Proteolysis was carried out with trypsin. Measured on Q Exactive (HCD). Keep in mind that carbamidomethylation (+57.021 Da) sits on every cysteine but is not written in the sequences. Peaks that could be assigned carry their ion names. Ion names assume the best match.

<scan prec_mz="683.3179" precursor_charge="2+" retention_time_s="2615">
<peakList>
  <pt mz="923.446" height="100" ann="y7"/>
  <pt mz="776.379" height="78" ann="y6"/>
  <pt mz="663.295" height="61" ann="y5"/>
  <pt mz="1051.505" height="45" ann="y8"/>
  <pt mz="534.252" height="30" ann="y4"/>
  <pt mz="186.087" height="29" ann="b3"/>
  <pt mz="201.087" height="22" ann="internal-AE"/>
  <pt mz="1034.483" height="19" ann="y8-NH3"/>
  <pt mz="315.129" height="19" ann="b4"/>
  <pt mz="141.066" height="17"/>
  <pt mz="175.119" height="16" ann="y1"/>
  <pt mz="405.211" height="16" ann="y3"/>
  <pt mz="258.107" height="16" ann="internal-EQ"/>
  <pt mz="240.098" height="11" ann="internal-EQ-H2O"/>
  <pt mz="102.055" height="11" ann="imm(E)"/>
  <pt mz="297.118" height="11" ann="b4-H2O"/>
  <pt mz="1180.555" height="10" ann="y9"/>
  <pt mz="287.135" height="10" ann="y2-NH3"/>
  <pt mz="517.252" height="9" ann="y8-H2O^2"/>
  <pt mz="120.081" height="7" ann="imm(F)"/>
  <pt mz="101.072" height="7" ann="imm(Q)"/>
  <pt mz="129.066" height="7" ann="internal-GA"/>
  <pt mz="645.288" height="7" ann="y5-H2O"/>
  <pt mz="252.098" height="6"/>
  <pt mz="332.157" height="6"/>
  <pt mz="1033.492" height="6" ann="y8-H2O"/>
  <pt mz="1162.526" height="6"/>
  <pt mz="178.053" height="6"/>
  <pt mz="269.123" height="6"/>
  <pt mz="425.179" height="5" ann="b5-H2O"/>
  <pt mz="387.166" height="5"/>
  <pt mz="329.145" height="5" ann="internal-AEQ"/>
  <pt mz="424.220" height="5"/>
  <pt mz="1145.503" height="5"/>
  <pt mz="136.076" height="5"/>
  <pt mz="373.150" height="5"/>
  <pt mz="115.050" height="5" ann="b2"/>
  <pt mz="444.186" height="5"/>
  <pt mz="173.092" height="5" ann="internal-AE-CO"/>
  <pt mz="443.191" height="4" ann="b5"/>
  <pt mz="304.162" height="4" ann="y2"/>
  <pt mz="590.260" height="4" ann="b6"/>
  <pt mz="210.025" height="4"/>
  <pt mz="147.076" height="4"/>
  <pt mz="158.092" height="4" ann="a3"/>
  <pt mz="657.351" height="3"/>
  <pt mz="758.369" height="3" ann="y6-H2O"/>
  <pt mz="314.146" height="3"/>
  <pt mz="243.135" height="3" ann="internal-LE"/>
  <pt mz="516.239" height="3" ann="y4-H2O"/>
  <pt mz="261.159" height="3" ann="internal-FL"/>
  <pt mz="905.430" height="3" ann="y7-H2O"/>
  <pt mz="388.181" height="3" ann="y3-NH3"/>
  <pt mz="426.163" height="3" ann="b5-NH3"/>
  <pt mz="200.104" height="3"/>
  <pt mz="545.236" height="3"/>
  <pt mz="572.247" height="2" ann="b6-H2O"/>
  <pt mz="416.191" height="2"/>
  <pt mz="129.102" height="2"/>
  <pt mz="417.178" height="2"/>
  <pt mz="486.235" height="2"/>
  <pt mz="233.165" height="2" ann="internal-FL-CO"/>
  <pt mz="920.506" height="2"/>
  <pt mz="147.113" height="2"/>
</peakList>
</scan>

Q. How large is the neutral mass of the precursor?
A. Evaluating 2 × (m/z − 1.00728) gives 1364.621 Da.

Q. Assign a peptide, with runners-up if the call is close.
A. GGAEQFLEETER (99%)

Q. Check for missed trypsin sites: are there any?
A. It has none.

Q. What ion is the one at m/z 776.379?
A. Peak at m/z 776.379, assigned y6: the last 6 residues (LEETER), charge 1+.

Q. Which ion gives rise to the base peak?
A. Peak at m/z 923.446, assigned y7: the last 7 residues (FLEETER), charge 1+.

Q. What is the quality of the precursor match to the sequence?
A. A theoretical m/z of 683.3177 puts the error at +0.3 ppm.